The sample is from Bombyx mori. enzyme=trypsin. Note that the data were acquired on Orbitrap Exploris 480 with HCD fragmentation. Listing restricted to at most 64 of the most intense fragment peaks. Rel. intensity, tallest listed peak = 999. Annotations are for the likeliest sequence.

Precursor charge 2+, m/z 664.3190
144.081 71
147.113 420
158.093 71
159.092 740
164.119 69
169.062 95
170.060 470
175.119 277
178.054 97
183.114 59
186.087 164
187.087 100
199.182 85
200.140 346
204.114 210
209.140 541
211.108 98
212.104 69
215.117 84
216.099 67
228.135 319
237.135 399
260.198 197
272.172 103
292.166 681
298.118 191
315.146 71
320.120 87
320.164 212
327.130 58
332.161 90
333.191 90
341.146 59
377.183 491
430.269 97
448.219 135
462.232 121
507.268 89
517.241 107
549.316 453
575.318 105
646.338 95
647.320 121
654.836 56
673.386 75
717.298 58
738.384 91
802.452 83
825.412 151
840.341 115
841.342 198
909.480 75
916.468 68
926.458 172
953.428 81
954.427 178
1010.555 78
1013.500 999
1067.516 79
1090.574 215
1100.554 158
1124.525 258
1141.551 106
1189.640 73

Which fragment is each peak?
* 175.119 = y1
* 333.191 = y3
* 462.232 = y4
* 575.318 = y5
* 738.384 = y6
* 825.412 = y7
* 926.458 = y8
* 1013.500 = y9
* 1141.551 = y10
* 315.146 = b2
* 158.093 = y1-NH3
* 1124.525 = y10-NH3
* 298.118 = b2-NH3
* 159.092 = W immonium

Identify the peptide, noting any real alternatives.
WQSTSYLESAR, very strong